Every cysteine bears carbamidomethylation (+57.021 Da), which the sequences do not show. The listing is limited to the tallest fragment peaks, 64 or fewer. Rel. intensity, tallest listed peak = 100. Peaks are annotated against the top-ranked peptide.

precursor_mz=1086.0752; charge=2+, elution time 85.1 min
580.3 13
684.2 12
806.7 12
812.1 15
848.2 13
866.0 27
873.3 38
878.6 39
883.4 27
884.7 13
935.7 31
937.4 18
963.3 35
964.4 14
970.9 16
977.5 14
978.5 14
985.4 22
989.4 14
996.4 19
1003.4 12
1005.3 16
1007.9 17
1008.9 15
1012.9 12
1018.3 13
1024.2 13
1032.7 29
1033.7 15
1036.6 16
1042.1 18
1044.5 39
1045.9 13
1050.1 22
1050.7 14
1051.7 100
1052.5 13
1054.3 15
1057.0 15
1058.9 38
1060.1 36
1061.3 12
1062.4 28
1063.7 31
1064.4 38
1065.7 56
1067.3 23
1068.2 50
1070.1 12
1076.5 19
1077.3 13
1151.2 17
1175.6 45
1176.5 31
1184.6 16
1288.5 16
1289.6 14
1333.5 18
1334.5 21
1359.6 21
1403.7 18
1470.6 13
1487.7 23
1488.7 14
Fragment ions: y11 = 1175.6; y9 = 963.3; y18^2 = 935.7; y11 isotope = 1176.5; b9 = 883.4; y14 = 1487.7; y13 = 1359.6; y10 = 1076.5; b10 = 996.4; y9 isotope = 964.4; b10-H2O = 978.5; y14 isotope = 1488.7; y8 = 848.2; p-H2O^2 = 1077.3; b7 = 684.2
Call: LTSDPAVQAIVLDTASDVLDK (prob. 0.90)
Precursor mass error: -0.5 ppm
Explained intensity: 23%
Backbone bonds with an ion: 8 of 20
Cleavage: one end was not made by the enzyme
Stretches of unproven order: L1-S3, D4-V7, T14-K21

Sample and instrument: Proteins were subjected to digestion with trypsin. Method used for fragmentation: CID. Fragment masses are of low resolution, good to about 0.5 m/z.